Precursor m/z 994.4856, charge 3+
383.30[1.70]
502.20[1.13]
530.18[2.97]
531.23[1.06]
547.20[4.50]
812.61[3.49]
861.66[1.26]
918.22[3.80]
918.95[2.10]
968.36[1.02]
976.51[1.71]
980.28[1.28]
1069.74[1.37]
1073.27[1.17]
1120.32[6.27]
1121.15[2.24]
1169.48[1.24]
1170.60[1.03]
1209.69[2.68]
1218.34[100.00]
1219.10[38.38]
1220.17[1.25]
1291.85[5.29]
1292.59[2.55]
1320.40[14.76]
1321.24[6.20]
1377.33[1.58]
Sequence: DNLGFPVTDWLYSTFNYSHPPLLER
Estimated probability: 90%
Modifications: none
Elemental formula: C140H197N33O40
Theoretical neutral mass: 2980.4396 Da
Precursor mass error: -1.5 ppm
Share of listed intensity explained: 63%
Peak assignments:
- 547.20: b5
- 812.61: y20³⁺
- 918.22: y23³⁺
- 918.95: y15²⁺
- 1218.34: y20²⁺
- 1291.85: y21²⁺
- 1320.40: y22²⁺

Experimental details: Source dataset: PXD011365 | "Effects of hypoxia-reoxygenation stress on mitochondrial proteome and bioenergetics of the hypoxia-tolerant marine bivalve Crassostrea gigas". Taxonomy: Magallana gigas. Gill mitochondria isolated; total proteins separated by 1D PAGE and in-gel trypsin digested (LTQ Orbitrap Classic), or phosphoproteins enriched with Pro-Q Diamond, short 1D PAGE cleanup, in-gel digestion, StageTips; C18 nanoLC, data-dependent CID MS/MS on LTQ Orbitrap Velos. Experimental condition: material: gill mitochondria; extract: phosphoprotein-enriched mitochondrial proteins. Cleaved with trypsin. The fragment scans are low resolution (about ±0.5 m/z).